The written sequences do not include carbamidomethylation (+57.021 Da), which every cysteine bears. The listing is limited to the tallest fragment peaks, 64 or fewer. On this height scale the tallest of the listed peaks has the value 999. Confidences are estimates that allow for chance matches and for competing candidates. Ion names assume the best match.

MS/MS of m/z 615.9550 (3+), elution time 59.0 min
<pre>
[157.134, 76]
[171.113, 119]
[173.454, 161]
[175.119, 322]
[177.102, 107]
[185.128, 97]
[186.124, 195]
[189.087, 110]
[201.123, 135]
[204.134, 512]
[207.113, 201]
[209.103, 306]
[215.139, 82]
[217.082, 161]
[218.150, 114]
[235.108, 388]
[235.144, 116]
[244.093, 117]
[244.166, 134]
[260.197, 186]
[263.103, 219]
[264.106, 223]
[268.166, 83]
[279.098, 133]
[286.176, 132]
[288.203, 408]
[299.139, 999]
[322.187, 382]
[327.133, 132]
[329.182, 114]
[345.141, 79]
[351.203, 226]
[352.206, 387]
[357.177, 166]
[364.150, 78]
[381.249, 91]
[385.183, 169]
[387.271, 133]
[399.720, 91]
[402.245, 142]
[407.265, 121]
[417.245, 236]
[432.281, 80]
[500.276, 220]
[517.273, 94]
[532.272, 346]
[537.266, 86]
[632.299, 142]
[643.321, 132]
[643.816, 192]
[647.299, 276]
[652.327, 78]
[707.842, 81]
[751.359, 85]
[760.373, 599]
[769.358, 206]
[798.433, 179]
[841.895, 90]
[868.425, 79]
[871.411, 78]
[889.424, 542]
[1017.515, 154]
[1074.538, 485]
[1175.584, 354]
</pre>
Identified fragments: 175.119 is y1 +R | 288.203 is y2 +I | 417.245 is y3 +E | 532.272 is y4 +D | 647.299 is y5 +D | 760.373 is y6 +I | 889.424 is y7 +E | 1017.515 is y8 +K | 1074.538 is y9 +G | 1175.584 is y10 +T | 652.327 is y11++ +Q | 841.895 is y14++ +YSE | 327.133 is b2 +YY | 871.411 is y7-H2O | 643.321 is y11-H2O++ | 643.816 is y11-NH3++ | 707.842 is y12-H2O++ | 751.359 is y13-H2O++ | 299.139 is a2 | 186.124 is GK internal | 189.087 is SE-CO internal | 217.082 is SE internal | 345.141 is SEQ internal
Best hit: YYSEQTGKEIDDEIR [near certain]
Mods: none | Elemental formula: C79H120N20O31 | Intensity explained: 47% | Cleavages seen: 13 of 14 | Protein: ATP-dependent zinc metalloprotease FtsH (hflB, D5RDE4) | Location: 651-665 | Order taken from the database: S3-E4

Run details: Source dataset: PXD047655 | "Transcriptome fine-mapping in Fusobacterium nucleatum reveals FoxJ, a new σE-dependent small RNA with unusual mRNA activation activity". Taxon: Fusobacterium nucleatum subsp. nucleatum ATCC 23726. Sample conditions: strain: ATCC 23726; material: cells; genome: NZ_CP028109.1. The protein sample was treated with trypsin for digestion. The instrument in this experiment was Orbitrap Fusion; ions were fragmented by HCD.